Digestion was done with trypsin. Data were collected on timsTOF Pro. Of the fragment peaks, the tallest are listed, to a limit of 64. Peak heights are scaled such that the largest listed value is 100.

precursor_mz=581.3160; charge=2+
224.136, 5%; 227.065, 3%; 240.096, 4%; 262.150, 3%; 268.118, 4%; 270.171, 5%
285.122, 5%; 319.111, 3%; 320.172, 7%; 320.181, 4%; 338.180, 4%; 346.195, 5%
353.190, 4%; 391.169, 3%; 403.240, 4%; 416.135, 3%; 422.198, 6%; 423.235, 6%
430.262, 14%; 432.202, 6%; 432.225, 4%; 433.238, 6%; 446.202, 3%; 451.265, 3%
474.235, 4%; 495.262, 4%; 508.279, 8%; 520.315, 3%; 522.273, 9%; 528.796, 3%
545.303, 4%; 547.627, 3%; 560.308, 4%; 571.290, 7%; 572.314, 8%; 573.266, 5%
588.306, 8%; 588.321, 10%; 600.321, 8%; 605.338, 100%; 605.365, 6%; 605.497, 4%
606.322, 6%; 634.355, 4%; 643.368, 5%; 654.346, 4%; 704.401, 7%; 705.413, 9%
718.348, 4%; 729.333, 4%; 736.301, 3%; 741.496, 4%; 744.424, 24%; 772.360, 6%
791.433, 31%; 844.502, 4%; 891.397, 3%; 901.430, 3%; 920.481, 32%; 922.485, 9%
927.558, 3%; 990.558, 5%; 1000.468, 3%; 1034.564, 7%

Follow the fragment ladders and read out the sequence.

With m/z 581.3160 and charge 2+, the precursor has a neutral mass of 1160.617 Da.

Series: y; read from: C-terminus; start: water plus a proton (19.018):
y2 338.180: +319.162 = a mass that would fit R + Y
y3 451.265: +113.085 = L/I
y4 508.279: +57.014 = G
y5 605.338: +97.059 = P
y6 704.401: +99.063 = V
y7 791.433: +87.032 = S
y8 920.481: +129.048 = E
Remainder from the last y ion to MH+: 241.14 = a mass that would fit L/I + Q

Partial sequence: (241.14 Da)ESVPGL(319.162 Da). L is written for L/I.

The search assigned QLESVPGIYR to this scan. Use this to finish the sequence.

241.14 Da is QL, whose residues add up to 241.143.
319.162 Da is YR, whose residues add up to 319.164.
Calculated mass 1160.619 Da; observed 1160.617 Da.

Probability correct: 0.99
Annotation: y2 (338.180), y3 (451.265), y4 (508.279), y5 (605.338), y6 (704.401), y7 (791.433), y8 (920.481), b6 (654.346), y2-H2O (320.172), y5-NH3 (588.321), b2-H2O (224.136), parent-H2O++ (572.314)